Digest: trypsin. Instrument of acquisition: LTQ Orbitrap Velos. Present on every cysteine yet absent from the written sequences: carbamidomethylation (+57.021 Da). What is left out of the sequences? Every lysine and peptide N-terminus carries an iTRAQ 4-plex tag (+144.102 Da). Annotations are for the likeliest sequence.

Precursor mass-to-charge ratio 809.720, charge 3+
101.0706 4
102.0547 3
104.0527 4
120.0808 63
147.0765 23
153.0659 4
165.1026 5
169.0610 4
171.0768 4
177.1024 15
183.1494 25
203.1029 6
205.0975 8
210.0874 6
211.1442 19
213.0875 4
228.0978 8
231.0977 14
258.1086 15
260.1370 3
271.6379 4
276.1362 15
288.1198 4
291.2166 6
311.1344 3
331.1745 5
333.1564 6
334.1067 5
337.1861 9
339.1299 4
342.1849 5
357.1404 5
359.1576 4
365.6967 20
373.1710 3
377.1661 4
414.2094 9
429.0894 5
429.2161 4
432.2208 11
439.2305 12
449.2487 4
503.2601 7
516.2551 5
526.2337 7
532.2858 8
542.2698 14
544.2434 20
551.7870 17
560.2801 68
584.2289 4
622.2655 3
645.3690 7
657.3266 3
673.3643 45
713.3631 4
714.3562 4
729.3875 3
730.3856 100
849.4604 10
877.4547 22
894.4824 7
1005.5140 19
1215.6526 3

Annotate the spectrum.
147.0765: y2 +GA; 377.1661: y4 +TE; 622.2655: y7 +TGS; 260.1370: b1 +D; 331.1745: b2 +A; 432.2208: b3 +T; 560.2801: b4 +Q; 673.3643: b5 +L; 730.3856: b6 +G; 877.4547: b7 +F; 1005.5140: b8 +Q; 1215.6526: b10 +PL; 258.1086: y3-H2O; 359.1576: y4-H2O; 414.2094: b3-H2O; 542.2698: b4-H2O; 713.3631: b6-NH3; 532.2858: a4; 645.3690: a5; 849.4604: a7; 177.1024: internal-GF-CO; 183.1494: internal-PL-CO; 203.1029: internal-TE-CO; 205.0975: internal-GF; 211.1442: internal-PL; 213.0875: internal-TE-H2O; 231.0977: internal-TE; 276.1362: internal-FQ; 288.1198: internal-TEG; 333.1564: internal-GFQ; 334.1067: internal-MSD; 342.1849: internal-PLM; 373.1710: internal-SDLG; 429.2161: internal-PLMS; 544.2434: internal-PLMSD; 657.3266: internal-PLMSDL; 101.0706: imm Q; 102.0547: imm E; 104.0527: imm M; 120.0808: imm F

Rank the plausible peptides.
{"DATQLGFQPLMSDLGSTGSTEGA": "99%"}

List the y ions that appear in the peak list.
y2, y4 and y7.